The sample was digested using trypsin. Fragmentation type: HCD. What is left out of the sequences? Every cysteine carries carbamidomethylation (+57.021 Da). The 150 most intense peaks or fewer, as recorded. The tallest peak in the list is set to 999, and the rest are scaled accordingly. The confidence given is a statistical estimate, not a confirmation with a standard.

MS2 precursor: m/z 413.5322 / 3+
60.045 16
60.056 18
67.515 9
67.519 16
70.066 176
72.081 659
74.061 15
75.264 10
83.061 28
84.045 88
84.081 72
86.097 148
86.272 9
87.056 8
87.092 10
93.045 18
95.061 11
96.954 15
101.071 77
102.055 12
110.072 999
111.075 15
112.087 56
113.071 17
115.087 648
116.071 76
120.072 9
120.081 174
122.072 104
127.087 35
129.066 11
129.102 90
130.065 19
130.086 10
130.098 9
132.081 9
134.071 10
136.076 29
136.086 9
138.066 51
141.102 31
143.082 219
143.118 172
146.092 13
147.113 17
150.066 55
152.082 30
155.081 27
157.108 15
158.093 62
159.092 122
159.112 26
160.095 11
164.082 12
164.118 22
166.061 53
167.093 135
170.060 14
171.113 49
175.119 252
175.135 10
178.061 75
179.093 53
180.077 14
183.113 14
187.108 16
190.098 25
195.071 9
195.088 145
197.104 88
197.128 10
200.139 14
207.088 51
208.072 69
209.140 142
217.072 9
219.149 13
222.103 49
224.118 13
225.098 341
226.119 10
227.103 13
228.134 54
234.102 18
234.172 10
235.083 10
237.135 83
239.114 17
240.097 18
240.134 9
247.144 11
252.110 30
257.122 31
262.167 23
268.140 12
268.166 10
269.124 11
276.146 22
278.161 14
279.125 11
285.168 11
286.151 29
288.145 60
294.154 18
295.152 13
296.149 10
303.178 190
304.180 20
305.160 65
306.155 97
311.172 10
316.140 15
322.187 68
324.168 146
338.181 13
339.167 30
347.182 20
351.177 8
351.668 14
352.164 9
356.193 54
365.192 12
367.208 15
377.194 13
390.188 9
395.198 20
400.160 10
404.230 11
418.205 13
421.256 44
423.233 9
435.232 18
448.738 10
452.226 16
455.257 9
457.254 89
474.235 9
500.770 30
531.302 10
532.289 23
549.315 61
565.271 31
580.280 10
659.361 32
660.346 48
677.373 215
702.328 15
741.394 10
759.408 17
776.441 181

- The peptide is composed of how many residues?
  Peptide length = 10 residues.

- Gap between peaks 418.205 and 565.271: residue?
  The gap equals 147.066 and corresponds to phenylalanine (F), which has a residue mass of 147.068.

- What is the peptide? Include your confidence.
  GHGVWHFDQR
Estimated probability: 98%

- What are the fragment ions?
  - Imm-V, 72.08
- Imm-Q-NH3, 84.05
- Imm-Q, 101.07
- Imm-H, 110.07
- Imm-H iso1, 111.08
- Imm-R-NH3, 112.09
- Imm-F, 120.08
- y1-H2O, 157.11
- y1-NH3, 158.09
- Imm-W, 159.09
- Imm-W iso1, 160.10
- a2, 167.09
- y1, 175.12
- b2, 195.09
- a3, 224.12
- b3-H2O, 234.10
- b3, 252.11
- y2-H2O, 285.17
- y2-NH3, 286.15
- int(HGV), 294.15
- y2, 303.18
- y2 iso1, 304.18
- b4, 351.18
- y5^2, 351.67
- int(HFD), 400.16
- y3, 418.21
- y4, 565.27
- y5, 702.33

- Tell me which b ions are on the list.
  b2, b3 and b4.